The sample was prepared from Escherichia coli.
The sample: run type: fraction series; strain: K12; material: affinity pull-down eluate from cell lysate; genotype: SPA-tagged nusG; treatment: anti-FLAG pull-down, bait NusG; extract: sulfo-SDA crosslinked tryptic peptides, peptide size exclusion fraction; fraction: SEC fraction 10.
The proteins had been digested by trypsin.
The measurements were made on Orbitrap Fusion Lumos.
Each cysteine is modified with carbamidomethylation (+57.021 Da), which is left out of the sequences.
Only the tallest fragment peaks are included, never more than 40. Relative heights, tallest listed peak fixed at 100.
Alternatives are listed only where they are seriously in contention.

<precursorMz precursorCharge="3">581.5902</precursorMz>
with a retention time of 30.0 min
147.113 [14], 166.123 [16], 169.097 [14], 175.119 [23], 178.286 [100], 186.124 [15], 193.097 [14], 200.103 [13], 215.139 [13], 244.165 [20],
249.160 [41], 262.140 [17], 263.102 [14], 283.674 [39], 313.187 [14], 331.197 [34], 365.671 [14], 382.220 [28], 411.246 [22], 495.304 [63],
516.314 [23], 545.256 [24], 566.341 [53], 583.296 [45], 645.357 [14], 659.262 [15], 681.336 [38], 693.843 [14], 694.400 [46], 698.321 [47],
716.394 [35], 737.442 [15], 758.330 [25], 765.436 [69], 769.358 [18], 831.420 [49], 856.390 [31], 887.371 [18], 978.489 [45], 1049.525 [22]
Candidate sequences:
* FGMHADVESADGDVHR (firm, 99%)
Chemical formula: C72H107N23O26S
Monoisotopic mass: 1741.7478 Da
Bonds covered: 8 of 15
Protein: Small ribosomal subunit biogenesis GTPase RsgA (rsgA, Q8XDP1)
Residues: 48-63
Organism: Escherichia coli
Order not shown by the fragments: F1-D6, G12-D13, V14-H15
Explained peaks: 175.12 y1 | 411.25 y3 | 583.30 y5 | 659.26 b6 | 698.32 y6 | 758.33 b7 | 769.36 y7 | 856.39 y8 | 887.37 b8